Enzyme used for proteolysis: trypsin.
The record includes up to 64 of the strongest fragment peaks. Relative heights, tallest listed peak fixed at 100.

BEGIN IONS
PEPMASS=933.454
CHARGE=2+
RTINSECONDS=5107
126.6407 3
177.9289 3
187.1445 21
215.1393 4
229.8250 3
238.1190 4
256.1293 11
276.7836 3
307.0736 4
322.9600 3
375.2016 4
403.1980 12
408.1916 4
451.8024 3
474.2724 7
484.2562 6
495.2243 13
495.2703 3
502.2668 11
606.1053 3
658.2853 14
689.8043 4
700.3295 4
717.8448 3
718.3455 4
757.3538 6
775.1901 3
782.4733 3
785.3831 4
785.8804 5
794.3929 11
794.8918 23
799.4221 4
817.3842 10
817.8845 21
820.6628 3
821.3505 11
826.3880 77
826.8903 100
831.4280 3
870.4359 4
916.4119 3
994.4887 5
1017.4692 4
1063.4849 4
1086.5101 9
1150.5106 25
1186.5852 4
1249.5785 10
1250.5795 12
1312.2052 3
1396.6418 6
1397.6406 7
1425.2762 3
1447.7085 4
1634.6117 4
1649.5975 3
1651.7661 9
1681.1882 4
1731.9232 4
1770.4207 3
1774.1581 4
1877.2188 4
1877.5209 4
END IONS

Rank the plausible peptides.
1) TLPGTFVSELYYSNM[Oxidation]K - 99%

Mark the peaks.
187.1445: a2
215.1393: b2
238.1190: internal-PGT-H2O
256.1293: internal-PGT
403.1980: internal-PGTF
408.1916: y3
495.2243: y4
502.2668: internal-PGTFV
658.2853: y5
757.3538: y6-CH4SO
794.3929: y14-CH4SO++
817.3842: y14-H2O++
821.3505: y6
826.3880: y14++
826.8903: y14++ isotope
870.4359: y7-CH4SO
1063.4849: y8
1086.5101: y9-CH4SO
1150.5106: y9
1249.5785: y10
1250.5795: y10 isotope
1396.6418: y11
1397.6406: y11 isotope
1651.7661: y14

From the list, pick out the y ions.
y3, y4, y5, y6, y8, y9, y10, y11 and y14.